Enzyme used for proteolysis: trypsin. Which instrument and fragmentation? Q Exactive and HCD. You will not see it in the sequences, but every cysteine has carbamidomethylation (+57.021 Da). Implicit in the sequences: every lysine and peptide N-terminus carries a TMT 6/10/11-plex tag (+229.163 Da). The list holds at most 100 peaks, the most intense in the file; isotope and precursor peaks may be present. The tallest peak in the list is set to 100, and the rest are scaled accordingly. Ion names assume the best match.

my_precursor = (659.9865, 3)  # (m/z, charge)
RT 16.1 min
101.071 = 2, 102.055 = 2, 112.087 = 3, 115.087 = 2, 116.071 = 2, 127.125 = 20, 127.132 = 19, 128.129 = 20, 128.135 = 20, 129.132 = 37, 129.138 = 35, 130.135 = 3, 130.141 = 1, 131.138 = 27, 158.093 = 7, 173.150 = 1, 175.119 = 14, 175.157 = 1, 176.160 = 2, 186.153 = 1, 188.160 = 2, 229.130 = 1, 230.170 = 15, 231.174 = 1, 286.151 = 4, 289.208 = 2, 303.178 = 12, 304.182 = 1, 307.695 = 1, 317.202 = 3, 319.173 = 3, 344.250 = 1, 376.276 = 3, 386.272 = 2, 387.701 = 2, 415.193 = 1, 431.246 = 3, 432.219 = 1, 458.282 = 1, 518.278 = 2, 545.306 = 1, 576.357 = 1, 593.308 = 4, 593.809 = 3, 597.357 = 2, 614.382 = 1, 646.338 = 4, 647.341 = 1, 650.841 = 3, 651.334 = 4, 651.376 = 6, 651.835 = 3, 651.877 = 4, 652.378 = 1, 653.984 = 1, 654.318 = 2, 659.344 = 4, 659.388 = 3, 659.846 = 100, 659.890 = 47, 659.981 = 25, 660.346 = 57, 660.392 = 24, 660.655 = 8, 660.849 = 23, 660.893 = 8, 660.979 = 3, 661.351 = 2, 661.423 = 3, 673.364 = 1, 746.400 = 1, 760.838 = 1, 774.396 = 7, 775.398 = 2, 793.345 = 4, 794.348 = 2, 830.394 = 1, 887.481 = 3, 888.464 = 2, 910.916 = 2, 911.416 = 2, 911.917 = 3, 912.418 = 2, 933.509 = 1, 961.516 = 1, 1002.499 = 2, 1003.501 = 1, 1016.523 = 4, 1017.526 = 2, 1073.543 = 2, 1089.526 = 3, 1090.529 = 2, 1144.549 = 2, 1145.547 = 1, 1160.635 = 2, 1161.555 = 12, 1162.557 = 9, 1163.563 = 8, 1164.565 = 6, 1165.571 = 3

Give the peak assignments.
102.055 is immonium E, 112.087 is immonium R-NH3, 127.125 is reporter ion, 127.132 is reporter ion, 128.129 is reporter ion, 128.135 is reporter ion, 129.132 is reporter ion, 129.138 is reporter ion, 130.135 is reporter ion, 130.141 is reporter ion, 131.138 is reporter ion, 158.093 is y_1-NH3, 175.119 is y_1, 230.170 is whole tag, 231.174 is whole tag iso1, 307.695 is b_3^2, 319.173 is y_3, 458.282 is b_2, 593.308 is b_9^2, 593.809 is b_9^2 iso1, 597.357 is b_3-NH3, 614.382 is b_3, 653.984 is p-H2O^3, 654.318 is p-H2O^3 iso1, 760.838 is y_15^2, 793.345 is y_8, 794.348 is y_8 iso1, 830.394 is b_14^2

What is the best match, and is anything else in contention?
LDRPGNSTDGNSSESGR
Conf.: secure, 99%
Looks chimeric with: SNSQQLEGAR, 2+, precursor 659.85. Ions: 303.178 is y_3, 431.246 is b_2, 432.219 is y_4, 518.278 is b_3, 545.306 is y_5, 646.338 is b_4, 673.364 is y_6, 774.396 is b_5, 887.481 is b_6, 1002.499 is y_9, 1016.523 is b_7, 1073.543 is b_8